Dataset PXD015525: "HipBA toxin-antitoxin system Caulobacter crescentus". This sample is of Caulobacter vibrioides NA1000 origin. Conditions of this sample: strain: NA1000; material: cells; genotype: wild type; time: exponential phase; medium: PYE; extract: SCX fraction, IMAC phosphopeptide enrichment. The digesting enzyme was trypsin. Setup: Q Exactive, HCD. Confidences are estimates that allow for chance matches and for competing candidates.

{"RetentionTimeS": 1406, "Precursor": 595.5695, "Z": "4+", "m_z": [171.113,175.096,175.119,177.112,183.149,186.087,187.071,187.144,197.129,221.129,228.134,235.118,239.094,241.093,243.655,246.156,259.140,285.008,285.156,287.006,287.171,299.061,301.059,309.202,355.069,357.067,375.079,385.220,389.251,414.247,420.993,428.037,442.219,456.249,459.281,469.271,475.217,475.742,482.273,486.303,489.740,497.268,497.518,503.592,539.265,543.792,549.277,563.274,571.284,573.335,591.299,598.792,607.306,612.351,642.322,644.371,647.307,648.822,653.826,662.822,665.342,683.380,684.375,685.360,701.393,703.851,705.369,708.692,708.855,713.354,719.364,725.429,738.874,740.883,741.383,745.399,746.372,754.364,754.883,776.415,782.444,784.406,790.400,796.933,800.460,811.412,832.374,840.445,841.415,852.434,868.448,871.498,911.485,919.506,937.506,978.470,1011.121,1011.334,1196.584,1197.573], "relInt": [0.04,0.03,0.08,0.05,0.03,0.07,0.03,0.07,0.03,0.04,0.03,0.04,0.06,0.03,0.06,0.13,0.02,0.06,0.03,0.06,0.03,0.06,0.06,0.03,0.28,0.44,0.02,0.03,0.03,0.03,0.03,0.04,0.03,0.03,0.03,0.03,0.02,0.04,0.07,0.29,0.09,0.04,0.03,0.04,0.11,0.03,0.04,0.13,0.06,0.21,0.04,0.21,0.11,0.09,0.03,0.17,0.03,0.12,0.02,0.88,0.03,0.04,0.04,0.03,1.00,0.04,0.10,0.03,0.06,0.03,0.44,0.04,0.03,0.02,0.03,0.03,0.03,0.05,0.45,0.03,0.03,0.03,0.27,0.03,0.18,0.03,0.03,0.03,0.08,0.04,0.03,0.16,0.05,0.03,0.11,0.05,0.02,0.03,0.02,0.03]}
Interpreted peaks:
y1 +R: 175.12
y3 +IT: 389.25
y4 +P: 486.30
y4^2: 243.66
y5 +S: 573.34
y5^2: 287.17
y6 +A: 644.37
y7 +G: 701.39
y8 +V: 800.46
y9 +A: 871.50
b3 +LRD: 385.22
b5 +AD: 571.28
b6 +A: 642.32
b7 +A: 713.35
b9 +AG: 841.42
b10 +H: 978.47
b10^2: 489.74
b11^2 +F: 563.27
b12 +A: 1196.58
b12^2: 598.79
b13^2 +Q: 662.82
b13^3: 442.22
b14^2 +I: 719.36
b15^2 +A: 754.88
b15^3: 503.59
b16^2 +A: 790.40
b18^2 +VG: 868.45
y2-NH3: 259.14
y7-H2O: 683.38
y8-H2O: 782.44
b15-NH3^2: 746.37
a7: 685.36
int. AV: 171.11
int. DA: 187.07
int. AVG: 228.13
Leading candidate: LRDADAAAGHFAQIAAVGASPITR
Assignment confidence: 99%
Also possible: none in contention
PTMs: none
Elemental formula: C103H167N33O32
Calculated mass: 2378.2455 Da
Precursor error: +1.4 ppm
Matched intensity: 60%
Bond coverage: 18 of 23
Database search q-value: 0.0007
Source protein: Soluble lytic murein transglycosylase SdpA (sdpA, A0A0H3C7P1)
Protein's organism: Caulobacter vibrioides
Stretches of unproven order: L1-D3, A4-D5, A8-G9, I22-T23